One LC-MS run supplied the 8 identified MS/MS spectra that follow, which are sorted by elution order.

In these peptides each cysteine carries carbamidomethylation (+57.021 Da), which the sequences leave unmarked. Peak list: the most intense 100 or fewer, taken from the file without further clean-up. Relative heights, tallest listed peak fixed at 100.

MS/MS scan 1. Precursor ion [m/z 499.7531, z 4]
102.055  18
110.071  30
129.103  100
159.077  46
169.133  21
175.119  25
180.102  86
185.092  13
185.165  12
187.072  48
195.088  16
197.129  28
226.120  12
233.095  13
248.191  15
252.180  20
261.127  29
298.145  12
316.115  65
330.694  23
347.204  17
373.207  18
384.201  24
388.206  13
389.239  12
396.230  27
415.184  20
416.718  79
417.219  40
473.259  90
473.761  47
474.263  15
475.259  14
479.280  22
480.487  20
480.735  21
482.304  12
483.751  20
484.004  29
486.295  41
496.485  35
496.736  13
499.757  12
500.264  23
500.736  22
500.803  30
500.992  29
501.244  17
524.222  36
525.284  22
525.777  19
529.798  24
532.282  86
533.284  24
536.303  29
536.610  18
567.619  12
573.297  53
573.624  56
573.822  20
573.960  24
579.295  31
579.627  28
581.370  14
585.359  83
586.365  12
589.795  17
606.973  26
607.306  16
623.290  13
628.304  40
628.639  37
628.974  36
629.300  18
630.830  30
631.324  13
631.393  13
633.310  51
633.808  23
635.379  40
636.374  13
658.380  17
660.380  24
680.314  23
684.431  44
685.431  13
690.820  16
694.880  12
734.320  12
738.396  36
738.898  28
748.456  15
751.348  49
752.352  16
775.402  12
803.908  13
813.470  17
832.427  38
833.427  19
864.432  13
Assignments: y9++ = 473.259; y5+ = 532.282; y8++ = 416.718; y9++ isotope = 473.761; y17+++ = 628.304; y8++ isotope = 417.219; y8+ = 832.427; y17+++ isotope = 628.639; y17+++ 2nd isotope = 628.974; y14++ = 738.396; y16+++ = 579.295; y12++ = 630.830; b2+ = 261.127; parent-CH4SO++++ isotope = 484.004; b2-CH4SO+ = 197.129; y14++ isotope = 738.898; y16+++ isotope = 579.627; y1+ = 175.119; y5+ isotope = 533.284; y6+ = 660.380; y10++ = 529.798; y6++ = 330.694; parent-CH4SO++++ = 483.751; y8+ isotope = 833.427; imm E = 102.055; y3+ = 347.204; y9++ 2nd isotope = 474.263; y4+ = 475.259; y7++ = 388.206; y15++ = 803.908; y7+ = 775.402; y13++ = 694.880
Top candidate: LM(ox)EMSKDSLLGDKGQTAR
Certainty: 0.98

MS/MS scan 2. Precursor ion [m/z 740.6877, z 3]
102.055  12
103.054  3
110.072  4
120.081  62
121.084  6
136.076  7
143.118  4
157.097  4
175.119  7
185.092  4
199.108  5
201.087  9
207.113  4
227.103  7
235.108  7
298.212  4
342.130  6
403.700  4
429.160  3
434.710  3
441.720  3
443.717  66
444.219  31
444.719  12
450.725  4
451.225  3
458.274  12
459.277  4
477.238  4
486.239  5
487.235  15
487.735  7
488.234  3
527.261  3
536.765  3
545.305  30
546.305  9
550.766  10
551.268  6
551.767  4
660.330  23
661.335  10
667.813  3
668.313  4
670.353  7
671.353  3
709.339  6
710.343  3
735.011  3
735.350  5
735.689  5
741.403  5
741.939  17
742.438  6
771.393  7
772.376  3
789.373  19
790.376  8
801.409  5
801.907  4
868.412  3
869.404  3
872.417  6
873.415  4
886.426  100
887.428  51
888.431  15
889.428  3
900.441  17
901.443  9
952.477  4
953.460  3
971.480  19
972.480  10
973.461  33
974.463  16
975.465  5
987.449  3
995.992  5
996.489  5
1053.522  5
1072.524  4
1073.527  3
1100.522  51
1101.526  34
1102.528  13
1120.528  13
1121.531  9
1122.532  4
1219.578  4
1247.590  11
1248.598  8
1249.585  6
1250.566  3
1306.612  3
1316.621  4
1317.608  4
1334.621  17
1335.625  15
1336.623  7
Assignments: y8+ = 886.426; y8++ = 443.717; imm F = 120.081; y8+ isotope = 887.428; b10+ = 1100.522; b10+ isotope = 1101.526; y9+ = 973.461; y8++ isotope = 444.219; y5+ = 545.305; y6+ = 660.330; b9+ = 971.480; y7+ = 789.373; b8+ = 900.441; b12+ = 1334.621; y9+ isotope = 974.463; y8+ 2nd isotope = 888.431; b12+ isotope = 1335.625; y9++ = 487.235; y10+ = 1120.528; b10+ 2nd isotope = 1102.528; imm E = 102.055; y4+ = 458.274; y8++ 2nd isotope = 444.719; b11+ = 1247.590; b10++ = 550.766; b9+ isotope = 972.480; y6+ isotope = 661.335; y5+ isotope = 546.305; y10+ isotope = 1121.531; b8+ isotope = 901.443; internal EA = 201.087; b11+ isotope = 1248.598; y7+ isotope = 790.376; b12+ 2nd isotope = 1336.623; b6+ = 670.353; internal FS = 235.108; b7+ = 771.393; y9++ isotope = 487.735; internal PE = 227.103; y1+ = 175.119; b10++ isotope = 551.268; imm F isotope = 121.084; internal PED = 342.130; internal PE-CO = 199.108; y9+ 2nd isotope = 975.465; b9++ = 486.239; b10++ 2nd isotope = 551.767; b12-H2O+ = 1316.621; y10+ 2nd isotope = 1122.532; b8++ = 450.725; internal FS-CO = 207.113; internal SP-CO = 157.097; b12++ isotope = 668.313; a10+ = 1072.524; internal SP = 185.092; b9-H2O++ = 477.238; b12-NH3+ = 1317.608; y4+ isotope = 459.277; b12++ = 667.813; b6+ isotope = 671.353; y8-H2O++ = 434.710; internal SPED = 429.160; b9-H2O+ = 953.460; y8+ 3rd isotope = 889.428; y8-H2O+ = 868.412; y8-NH3+ = 869.404; a10+ isotope = 1073.527; b8++ isotope = 451.225; y9++ 2nd isotope = 488.234; b8-H2O++ = 441.720
Top candidate: LDDRVATEAEFSPEDSPSVR
Certainty: 0.99

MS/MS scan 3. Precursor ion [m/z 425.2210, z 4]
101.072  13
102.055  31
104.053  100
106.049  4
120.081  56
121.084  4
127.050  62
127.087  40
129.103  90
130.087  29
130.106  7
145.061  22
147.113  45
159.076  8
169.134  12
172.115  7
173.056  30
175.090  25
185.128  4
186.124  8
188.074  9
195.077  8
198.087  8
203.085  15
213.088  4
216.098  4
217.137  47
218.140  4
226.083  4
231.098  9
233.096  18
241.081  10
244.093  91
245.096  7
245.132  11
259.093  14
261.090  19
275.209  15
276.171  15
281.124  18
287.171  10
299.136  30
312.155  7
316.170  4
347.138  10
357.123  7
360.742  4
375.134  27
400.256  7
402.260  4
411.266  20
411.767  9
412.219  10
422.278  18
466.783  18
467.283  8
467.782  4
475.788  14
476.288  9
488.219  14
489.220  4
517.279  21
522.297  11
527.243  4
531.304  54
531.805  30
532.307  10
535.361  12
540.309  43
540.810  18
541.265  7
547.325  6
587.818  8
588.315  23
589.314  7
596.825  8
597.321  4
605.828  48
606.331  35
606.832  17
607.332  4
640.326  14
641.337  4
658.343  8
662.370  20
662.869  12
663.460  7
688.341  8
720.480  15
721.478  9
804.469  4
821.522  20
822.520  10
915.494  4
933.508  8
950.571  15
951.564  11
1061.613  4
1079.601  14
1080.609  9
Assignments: imm M = 104.053; b3+ = 244.093; y1-H2O+ = 129.103; imm F = 120.081; y9-H2O++ = 531.304; y10++ = 605.828; internal MI-CO = 217.137; y1+ = 147.113; y9++ = 540.309; y10++ isotope = 606.331; imm E = 102.055; y9-H2O++ isotope = 531.805; b2+ = 173.056; y1-NH3+ = 130.087; b4+ = 375.134; internal AM-CO = 175.090; a2+ = 145.061; y7++ = 411.266; y7+ = 821.522; y11++ = 662.370; internal ME = 261.090; internal ME-CO = 233.096; y3+ = 422.278; y9++ isotope = 540.810; y8-H2O++ = 466.783; y10++ 2nd isotope = 606.832; internal AM = 203.085; y6+ = 720.480; internal FK = 276.171; y8+ = 950.571; y2+ = 275.209; b5+ = 488.219; y8++ = 475.788; internal EE = 259.093; y9+ = 1079.601; y11++ isotope = 662.869; y4+ = 535.361; internal MI = 245.132; a4+ = 347.138; internal EE-H2O = 241.081; y7+ isotope = 822.520; internal TGK = 287.171; y9-H2O++ 2nd isotope = 532.307; y8++ isotope = 476.288; y6+ isotope = 721.478; y9+ isotope = 1080.609; internal ET = 231.098; y7++ isotope = 411.767; y8-H2O++ isotope = 467.283; internal GK = 186.124; internal TG = 159.076; y10-H2O++ = 596.825; y1-H2O+ isotope = 130.106; b3+ isotope = 245.096; b4-H2O+ = 357.123; y5+ = 663.460; internal TGKI = 400.256; y8-H2O++ 2nd isotope = 467.782; internal ET-H2O = 213.088; b3-H2O+ = 226.083; y10++ 3rd isotope = 607.332; internal MI-CO isotope = 218.140; internal AMI = 316.170; b5+ isotope = 489.220; a3+ = 216.098; y6++ = 360.742; y7-H2O++ = 402.260; y10-H2O++ isotope = 597.321; imm F isotope = 121.084
Top candidate: GDAMIMEETGKIFKK
Certainty: 0.99

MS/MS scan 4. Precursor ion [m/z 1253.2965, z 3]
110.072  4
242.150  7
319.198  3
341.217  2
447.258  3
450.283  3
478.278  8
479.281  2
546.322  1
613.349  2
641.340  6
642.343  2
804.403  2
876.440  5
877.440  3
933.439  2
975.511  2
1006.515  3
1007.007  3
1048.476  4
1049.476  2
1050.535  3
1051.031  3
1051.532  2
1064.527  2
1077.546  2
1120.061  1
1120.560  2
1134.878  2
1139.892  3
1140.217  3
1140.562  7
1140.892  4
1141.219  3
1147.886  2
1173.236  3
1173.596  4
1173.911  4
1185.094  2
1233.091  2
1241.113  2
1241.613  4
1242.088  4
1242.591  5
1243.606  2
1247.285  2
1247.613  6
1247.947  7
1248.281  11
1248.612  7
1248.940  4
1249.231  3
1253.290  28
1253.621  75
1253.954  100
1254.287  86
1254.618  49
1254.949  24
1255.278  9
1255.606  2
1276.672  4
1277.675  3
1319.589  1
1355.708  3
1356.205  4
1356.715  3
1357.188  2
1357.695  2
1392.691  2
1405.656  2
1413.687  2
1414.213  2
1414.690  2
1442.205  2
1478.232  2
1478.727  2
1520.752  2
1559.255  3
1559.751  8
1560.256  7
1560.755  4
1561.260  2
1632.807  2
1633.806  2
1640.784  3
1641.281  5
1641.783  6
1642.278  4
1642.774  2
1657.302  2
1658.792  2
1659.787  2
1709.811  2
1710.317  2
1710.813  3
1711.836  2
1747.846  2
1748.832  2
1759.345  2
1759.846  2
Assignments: parent+++ 2nd isotope = 1253.954; parent+++ 3rd isotope = 1254.287; parent+++ isotope = 1253.621; parent+++ = 1253.290; parent-H2O+++ 3rd isotope = 1248.281; b13+ = 1559.751; b4+ = 478.278; y30+++ 2nd isotope = 1140.562; parent-H2O+++ 2nd isotope = 1247.947; b2+ = 242.150; y29++ 2nd isotope = 1641.783; b5+ = 641.340; parent-H2O+++ isotope = 1247.613; y8+ = 876.440; y29++ isotope = 1641.281; y25++ isotope = 1356.205; b13+ isotope = 1560.755; y30+++ 3rd isotope = 1140.892; b21++ = 1241.613; y12+ = 1276.672; imm H = 110.072; y29++ 3rd isotope = 1642.278; b8+ = 1048.476; y25++ = 1355.708; y25++ 2nd isotope = 1356.715; y30+++ isotope = 1140.217; a4+ = 450.283; y30+++ = 1139.892; y19++ = 1050.535; y4+ = 447.258; y12+ isotope = 1277.675; y29++ = 1640.784; y28++ = 1559.255; y8+ isotope = 877.440; y3+ = 319.198; y19++ isotope = 1051.031; b8+ isotope = 1049.476; parent-H2O+++ = 1247.285; b14+ = 1658.792; a5+ = 613.349; y19++ 2nd isotope = 1051.532; b19++ isotope = 1120.560; b3+ = 341.217; b6+ = 804.403; y16+ = 1747.846; b5+ isotope = 642.343; y9+ = 975.511; b4+ isotope = 479.281; b7+ = 933.439; b14+ isotope = 1659.787; y5+ = 546.322; b19++ = 1120.061
Top candidate: IQVHYYEDGNVQLVSHKDIQDSLTVSNEVQTAK
Certainty: 0.99

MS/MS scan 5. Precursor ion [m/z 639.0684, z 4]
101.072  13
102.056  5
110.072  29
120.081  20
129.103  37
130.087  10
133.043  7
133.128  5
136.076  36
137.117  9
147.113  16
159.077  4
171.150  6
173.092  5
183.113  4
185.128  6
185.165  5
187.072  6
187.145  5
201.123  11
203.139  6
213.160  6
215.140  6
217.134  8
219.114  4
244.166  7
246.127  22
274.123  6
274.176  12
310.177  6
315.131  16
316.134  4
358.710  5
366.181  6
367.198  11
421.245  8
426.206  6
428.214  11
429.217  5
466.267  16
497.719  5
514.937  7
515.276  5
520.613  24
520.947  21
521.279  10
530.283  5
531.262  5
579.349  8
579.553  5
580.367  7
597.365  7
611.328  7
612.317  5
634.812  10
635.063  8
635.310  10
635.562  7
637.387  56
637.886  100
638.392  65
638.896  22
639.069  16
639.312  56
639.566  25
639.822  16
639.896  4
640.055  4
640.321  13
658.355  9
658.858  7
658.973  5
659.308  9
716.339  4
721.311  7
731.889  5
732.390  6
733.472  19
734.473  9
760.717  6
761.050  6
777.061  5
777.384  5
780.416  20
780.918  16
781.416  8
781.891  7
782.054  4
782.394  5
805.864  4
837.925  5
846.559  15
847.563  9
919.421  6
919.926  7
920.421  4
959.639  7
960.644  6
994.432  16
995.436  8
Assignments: y1-H2O+ = 129.103; imm Y = 136.076; imm H = 110.072; y13+++ = 520.613; a2+ = 246.127; y13+++ isotope = 520.947; y13++ = 780.416; imm F = 120.081; b8+ = 994.432; y4+ = 466.267; parent++++ = 639.069; internal EQG = 315.131; y13++ isotope = 780.918; y1+ = 147.113; imm Q = 101.072; y3+ = 367.198; parent-NH3++++ = 634.812; y13+++ 2nd isotope = 521.279; parent-NH3++++ 2nd isotope = 635.310; y1-NH3+ = 130.087; b16+++ isotope = 659.308; y11++ = 658.355; y13++ 2nd isotope = 781.416; parent-NH3++++ isotope = 635.063; b8+ isotope = 995.436; y5+ = 579.349; a1+ = 133.043; parent-NH3++++ 3rd isotope = 635.562; y11++ isotope = 658.858; b15++ isotope = 919.926; y19+++ isotope = 761.050; b2+ = 274.123; internal LV = 213.160; y2+ = 310.177; b15++ = 919.421; y19+++ = 760.717; y12++ isotope = 732.390; y12++ = 731.889; b4+ = 531.262; b8++ = 497.719; y14++ = 837.925; b16+++ = 658.973; imm E = 102.056; y6++ = 358.710; internal LV-CO = 185.165; b13++ = 805.864; b15++ 2nd isotope = 920.421; internal EQG isotope = 316.134; b6+ = 716.339
Top candidate: CLKEQGYDPFKEDLNHLVGYK
Certainty: 0.99

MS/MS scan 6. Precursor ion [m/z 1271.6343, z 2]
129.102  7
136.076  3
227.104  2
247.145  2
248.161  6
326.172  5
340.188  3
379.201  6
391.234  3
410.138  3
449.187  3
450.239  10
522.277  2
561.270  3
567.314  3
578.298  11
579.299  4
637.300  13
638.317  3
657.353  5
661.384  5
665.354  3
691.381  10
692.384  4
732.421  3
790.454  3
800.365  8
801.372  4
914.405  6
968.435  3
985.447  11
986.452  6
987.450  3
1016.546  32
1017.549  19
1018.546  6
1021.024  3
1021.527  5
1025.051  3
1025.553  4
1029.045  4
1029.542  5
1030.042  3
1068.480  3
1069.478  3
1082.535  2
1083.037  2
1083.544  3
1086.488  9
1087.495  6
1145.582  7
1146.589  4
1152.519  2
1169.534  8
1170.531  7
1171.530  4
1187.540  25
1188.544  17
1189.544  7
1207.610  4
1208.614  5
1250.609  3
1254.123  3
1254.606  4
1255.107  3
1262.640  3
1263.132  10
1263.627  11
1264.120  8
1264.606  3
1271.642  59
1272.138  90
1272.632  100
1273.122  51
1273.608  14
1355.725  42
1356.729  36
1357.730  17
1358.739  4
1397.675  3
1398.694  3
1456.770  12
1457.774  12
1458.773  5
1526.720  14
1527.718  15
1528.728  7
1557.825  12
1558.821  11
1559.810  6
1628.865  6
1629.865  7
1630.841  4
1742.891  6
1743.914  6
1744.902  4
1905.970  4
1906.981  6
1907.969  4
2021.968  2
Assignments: y12+ = 1355.725; y12+ isotope = 1356.729; y9+ = 1016.546; b10+ = 1187.540; y9+ isotope = 1017.549; b10+ isotope = 1188.544; y12+ 2nd isotope = 1357.730; b13+ isotope = 1527.718; b13+ = 1526.720; b5+ = 637.300; y13+ isotope = 1457.774; y13+ = 1456.770; y14+ = 1557.825; y14+ isotope = 1558.821; b8+ = 985.447; y5+ = 578.298; parent-NH3++ isotope = 1263.627; parent-NH3++ = 1263.132; y6+ = 691.381; y4+ = 450.239; b9+ = 1086.488; b10-H2O+ = 1169.534; parent-NH3++ 2nd isotope = 1264.120; b6+ = 800.365; y15+ isotope = 1629.865; b10-H2O+ isotope = 1170.531; b10+ 2nd isotope = 1189.544; y10+ = 1145.582; b13+ 2nd isotope = 1528.728; y1-H2O+ = 129.102; y9+ 2nd isotope = 1018.546; b9+ isotope = 1087.495; y3+ = 379.201; y2+ = 248.161; y16+ = 1742.891; b8+ isotope = 986.452; b7+ = 914.405; y15+ = 1628.865; y17+ isotope = 1906.981; internal PEV = 326.172; y13+ 2nd isotope = 1458.773; y10+ isotope = 1146.589; y12+ 3rd isotope = 1358.739; y17+ = 1905.970; b10-H2O+ 2nd isotope = 1171.530; y5+ isotope = 579.299; b6+ isotope = 801.372; y17+ 2nd isotope = 1907.969; y6+ isotope = 692.384; b3+ = 391.234; b12+ = 1397.675; y7+ = 790.454; parent-H2O++ = 1262.640; internal PEVIQ = 567.314; internal YMD = 410.138; b9-NH3+ = 1069.478; y5-NH3+ = 561.270; b8+ 2nd isotope = 987.450; internal PLEPEV = 665.354; b19++ 2nd isotope = 1083.544; internal PLE = 340.188; b9-H2O+ = 1068.480; imm Y = 136.076; b19++ isotope = 1083.037; internal EP = 227.104; b4+ = 522.277; b19++ = 1082.535
Top candidate: KVYMDYNATTPLEPEVIQAMTK
Certainty: 0.99

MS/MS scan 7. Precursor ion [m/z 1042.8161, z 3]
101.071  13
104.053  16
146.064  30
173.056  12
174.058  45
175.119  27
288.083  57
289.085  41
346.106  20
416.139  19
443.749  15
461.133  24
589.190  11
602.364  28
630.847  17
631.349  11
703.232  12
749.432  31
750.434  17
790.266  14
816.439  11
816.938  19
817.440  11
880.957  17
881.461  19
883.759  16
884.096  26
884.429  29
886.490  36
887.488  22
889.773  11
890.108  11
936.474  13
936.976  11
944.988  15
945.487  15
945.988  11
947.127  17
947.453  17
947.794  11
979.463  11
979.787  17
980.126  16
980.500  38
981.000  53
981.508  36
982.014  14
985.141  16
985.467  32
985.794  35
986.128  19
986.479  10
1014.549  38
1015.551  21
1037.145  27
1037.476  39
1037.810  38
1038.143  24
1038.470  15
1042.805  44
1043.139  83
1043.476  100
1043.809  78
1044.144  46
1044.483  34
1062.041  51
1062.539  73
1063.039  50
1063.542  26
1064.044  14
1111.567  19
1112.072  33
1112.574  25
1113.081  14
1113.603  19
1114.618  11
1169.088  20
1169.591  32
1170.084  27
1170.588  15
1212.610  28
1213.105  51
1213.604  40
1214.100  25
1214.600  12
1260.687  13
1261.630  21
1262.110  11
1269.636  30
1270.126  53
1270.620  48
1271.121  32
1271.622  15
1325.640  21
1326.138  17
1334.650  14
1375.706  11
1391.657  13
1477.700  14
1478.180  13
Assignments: y17++ isotope = 1062.539; y16++ isotope = 981.000; y17++ = 1062.041; y20++ isotope = 1213.105; y17++ 2nd isotope = 1063.039; y20++ 2nd isotope = 1213.604; parent-NH3+++ isotope = 1037.476; y16++ = 980.500; parent-NH3+++ 2nd isotope = 1037.810; y8+ = 1014.549; y7+ = 886.490; y16++ 2nd isotope = 981.508; y18++ isotope = 1112.072; y19++ isotope = 1169.591; y6+ = 749.432; y21++ = 1269.636; y20++ = 1212.610; y5+ = 602.364; y19++ 2nd isotope = 1170.084; y1+ = 175.119; parent-NH3+++ = 1037.145; y17++ 3rd isotope = 1063.542; y20++ 3rd isotope = 1214.100; y18++ 2nd isotope = 1112.574; parent-NH3+++ 3rd isotope = 1038.143; y7+ isotope = 887.488; y8+ isotope = 1015.551; y19++ = 1169.088; y18++ = 1111.567; y14++ isotope = 881.461; y9+ = 1113.603; y13++ isotope = 816.938; y10++ = 630.847; y6+ isotope = 750.434; y14++ = 880.957; imm M = 104.053; y15++ = 944.988; y7++ = 443.749; y15++ isotope = 945.487; y19++ 3rd isotope = 1170.588; y18++ 3rd isotope = 1113.081; y16++ 3rd isotope = 982.014; b7+ = 790.266; imm Q = 101.071; y15-NH3++ = 936.474; y10+ = 1260.687; internal GD = 173.056; y15-NH3++ isotope = 936.976; y10++ isotope = 631.349; y13++ = 816.439; y11+ = 1375.706; y15++ 2nd isotope = 945.988; y13++ 2nd isotope = 817.440
Top candidate: (carb)-MNGDQNSDVYAQEKQDFVQHFSQIVR
Certainty: 0.99

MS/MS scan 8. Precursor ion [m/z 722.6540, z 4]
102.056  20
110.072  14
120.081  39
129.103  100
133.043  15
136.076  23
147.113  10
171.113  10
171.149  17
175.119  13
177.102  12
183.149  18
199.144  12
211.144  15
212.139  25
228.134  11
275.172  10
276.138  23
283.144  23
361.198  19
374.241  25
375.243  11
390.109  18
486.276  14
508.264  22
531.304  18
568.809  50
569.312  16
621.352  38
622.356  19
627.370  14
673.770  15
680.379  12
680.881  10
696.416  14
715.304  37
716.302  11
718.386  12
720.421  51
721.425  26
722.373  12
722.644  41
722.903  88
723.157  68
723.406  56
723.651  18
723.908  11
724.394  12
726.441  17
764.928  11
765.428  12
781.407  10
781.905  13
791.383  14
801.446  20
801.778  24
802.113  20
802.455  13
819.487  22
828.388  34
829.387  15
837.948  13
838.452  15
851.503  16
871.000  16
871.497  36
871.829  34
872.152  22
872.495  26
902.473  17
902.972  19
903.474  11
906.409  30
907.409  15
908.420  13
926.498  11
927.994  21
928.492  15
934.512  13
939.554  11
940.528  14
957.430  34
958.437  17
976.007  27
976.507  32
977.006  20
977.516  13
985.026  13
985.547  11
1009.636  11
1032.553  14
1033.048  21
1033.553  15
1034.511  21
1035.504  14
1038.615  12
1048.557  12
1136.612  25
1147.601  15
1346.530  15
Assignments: y1-H2O+ = 129.103; imm F = 120.081; y24+++ = 871.497; y24+++ isotope = 871.829; y18++ isotope = 976.507; y9+ = 906.409; y18++ = 976.007; b2-CH4SO+ = 212.139; y4+ = 374.241; y22+++ isotope = 801.778; b2+ = 276.138; y10+ = 1034.511; y19++ isotope = 1033.048; y22+++ 2nd isotope = 802.113; y22+++ = 801.446; y18++ 2nd isotope = 977.006; imm E = 102.056; y17++ isotope = 902.972; y17++ = 902.473; b15++ = 871.000; y9+ isotope = 907.409; y16++ isotope = 838.452; y19++ 2nd isotope = 1033.553; y11+ = 1147.601; b4+ = 486.276; y8+ = 791.383; y19++ = 1032.553; b6+ = 696.416; y16++ = 837.948; y9+ 2nd isotope = 908.420; y18++ 3rd isotope = 977.516; y15++ isotope = 781.905; parent-NH3++++ = 718.386; b13++ isotope = 765.428; y13++ = 680.379; internal VGA = 228.134; y4+ isotope = 375.243; b13++ = 764.928; y17++ 2nd isotope = 903.474; y13++ isotope = 680.881; y15++ = 781.407; y3+ = 275.172; y1+ = 147.113
Top candidate: KM(ox)PLPLKLFEISDIVIKDSNTDVGAK
Certainty: 0.99
Looks chimeric with: HFVDSELECNDVVLFWR, 3+, precursor 722.34. Ions: y1+ = 175.119; y2+ = 361.198; y3+ = 508.264; y4+ = 621.352; b6+ = 715.304; y5+ = 720.421; y6+ = 819.487; b7+ = 828.388; y7+ = 934.512; b8+ = 957.430; y8+ = 1048.557; b11+ = 1346.530

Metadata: Sample species: Homo sapiens. Digestion enzyme: trypsin. Fragmentation by HCD.